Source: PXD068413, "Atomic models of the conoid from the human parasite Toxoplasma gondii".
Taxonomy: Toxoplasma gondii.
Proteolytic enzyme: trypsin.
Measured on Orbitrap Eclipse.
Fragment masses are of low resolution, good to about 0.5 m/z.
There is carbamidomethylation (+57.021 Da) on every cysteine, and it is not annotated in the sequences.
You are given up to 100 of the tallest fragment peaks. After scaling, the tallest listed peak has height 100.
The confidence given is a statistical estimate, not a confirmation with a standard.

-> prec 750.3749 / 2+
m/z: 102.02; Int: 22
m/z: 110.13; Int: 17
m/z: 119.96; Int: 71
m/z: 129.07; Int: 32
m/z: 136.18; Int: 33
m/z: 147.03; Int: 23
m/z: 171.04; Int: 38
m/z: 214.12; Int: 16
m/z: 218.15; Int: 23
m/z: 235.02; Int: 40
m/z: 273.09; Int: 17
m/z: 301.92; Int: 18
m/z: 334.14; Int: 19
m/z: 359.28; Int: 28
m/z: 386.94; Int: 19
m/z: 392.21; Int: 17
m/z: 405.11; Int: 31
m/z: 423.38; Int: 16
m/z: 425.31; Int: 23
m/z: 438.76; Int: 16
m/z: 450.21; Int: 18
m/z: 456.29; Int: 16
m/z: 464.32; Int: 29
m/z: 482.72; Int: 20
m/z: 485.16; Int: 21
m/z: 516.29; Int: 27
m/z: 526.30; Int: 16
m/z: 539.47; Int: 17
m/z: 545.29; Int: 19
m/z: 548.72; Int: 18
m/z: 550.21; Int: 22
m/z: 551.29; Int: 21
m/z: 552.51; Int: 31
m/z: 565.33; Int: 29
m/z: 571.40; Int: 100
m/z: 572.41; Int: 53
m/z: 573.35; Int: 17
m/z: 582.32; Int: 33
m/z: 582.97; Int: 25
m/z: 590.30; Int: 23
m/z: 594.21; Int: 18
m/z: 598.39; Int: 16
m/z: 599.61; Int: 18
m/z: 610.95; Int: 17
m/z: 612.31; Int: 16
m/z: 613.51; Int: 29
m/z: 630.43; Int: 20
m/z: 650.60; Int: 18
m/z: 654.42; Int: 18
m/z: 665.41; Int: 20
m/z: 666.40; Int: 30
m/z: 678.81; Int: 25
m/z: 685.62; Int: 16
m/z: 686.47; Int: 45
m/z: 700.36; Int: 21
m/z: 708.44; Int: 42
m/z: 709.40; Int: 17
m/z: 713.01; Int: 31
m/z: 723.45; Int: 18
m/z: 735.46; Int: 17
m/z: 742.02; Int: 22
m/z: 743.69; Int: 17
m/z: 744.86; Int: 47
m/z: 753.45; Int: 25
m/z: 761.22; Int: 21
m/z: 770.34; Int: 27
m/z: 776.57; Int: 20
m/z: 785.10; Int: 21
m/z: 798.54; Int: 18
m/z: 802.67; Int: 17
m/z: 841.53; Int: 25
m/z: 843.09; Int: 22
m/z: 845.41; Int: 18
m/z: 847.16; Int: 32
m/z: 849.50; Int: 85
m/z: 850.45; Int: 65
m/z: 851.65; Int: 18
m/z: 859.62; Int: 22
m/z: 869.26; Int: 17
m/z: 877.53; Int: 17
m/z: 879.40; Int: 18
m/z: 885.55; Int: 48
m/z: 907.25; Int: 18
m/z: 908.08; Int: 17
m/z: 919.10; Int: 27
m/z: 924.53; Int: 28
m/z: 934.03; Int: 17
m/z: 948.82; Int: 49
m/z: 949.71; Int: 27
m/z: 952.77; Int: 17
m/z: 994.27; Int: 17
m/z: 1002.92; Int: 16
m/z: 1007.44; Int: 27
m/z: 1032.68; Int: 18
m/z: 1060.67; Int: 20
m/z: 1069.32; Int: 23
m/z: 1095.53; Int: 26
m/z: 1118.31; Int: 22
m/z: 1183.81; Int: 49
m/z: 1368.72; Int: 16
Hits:
  VAFSM(+15.99)VYDPDVIK 0.99
Mods: oxidation on M5
Mass error: -1.7 ppm
Matched intensity: 26%
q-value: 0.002
Protein match: O-acyltransferase WSD1 C-terminal domain-containing protein (TGME49_255980, S8GBI9)
Position in protein: 620-632
Organism: Toxoplasma gondii
Marked peaks: 571.40: y5; 849.50: y7; 119.96: F immonium; 948.82: y8; 686.47: y6; 171.04: b2; 136.18: Y immonium; 129.07: y1-18; 405.11: b4; 552.51: b5; 359.28: y3; 949.71: y8 M+1; 1095.53: y9; 147.03: y1; 425.31: y7^2+; 665.41: y11^2+; 456.29: y4-18